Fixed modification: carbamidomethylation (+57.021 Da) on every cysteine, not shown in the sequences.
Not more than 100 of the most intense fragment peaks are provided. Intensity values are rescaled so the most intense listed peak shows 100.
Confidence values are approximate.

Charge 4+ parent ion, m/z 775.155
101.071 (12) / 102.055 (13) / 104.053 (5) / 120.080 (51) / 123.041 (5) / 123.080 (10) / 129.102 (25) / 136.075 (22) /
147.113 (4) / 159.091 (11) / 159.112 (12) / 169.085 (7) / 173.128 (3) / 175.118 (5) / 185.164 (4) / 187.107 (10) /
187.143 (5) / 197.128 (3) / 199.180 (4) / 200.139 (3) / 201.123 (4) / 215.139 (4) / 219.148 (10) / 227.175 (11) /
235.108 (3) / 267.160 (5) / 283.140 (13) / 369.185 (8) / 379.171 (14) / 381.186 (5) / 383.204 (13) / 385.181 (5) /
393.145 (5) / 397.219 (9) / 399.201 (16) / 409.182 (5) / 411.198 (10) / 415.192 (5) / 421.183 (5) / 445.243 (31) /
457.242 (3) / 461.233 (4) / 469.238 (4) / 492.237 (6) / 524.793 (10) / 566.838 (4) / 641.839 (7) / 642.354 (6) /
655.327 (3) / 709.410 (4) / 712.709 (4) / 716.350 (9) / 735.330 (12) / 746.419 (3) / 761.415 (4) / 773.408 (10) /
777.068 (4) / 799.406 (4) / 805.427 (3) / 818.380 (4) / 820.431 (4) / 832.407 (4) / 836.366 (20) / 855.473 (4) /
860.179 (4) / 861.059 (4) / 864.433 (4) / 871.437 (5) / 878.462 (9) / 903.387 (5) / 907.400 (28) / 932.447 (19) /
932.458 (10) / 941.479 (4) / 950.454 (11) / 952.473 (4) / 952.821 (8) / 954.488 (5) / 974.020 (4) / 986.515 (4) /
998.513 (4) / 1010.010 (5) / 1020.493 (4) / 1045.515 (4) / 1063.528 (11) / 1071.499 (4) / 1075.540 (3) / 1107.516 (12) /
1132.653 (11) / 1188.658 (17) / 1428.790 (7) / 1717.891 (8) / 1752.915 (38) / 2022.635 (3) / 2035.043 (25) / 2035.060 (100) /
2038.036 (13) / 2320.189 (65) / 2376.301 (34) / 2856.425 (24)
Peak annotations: 101.071 = Imm-Q | 102.055 = Imm-E | 120.080 = Imm-F | 129.102 = y1-H2O | 147.113 = y1 | 159.112 = y4(3+) | 283.140 = int PGQ | 369.185 = b4-H2O | 445.243 = int FSIP | 566.838 = y10(2+) | 709.410 = y6 | 716.350 = b7 | 932.447 = b9-H2O | 950.454 = b9 | 952.473 = y26(3+) | 1045.515 = b10-H2O | 1063.528 = b10 | 1132.653 = y10 | 1752.915 = y15 | 2035.060 = y18
Top candidate: NKSGSLEFSIPGQPNDFFPVQVSFISKK, 0.90
Chemical formula: C143H217N35O42
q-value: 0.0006
From protein: Coatomer subunit delta (Arcn1, Q5XJY5)
Precursor neutral mass: 3096.591 Da

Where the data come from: The study covers Homo sapiens and Mus musculus. Sample conditions: method: HCD, Orbitrap MS/MS peak list (MaxQuant). The proteins were cleaved with trypsin. The software merged each recognised isotope cluster into one peak at charge 1.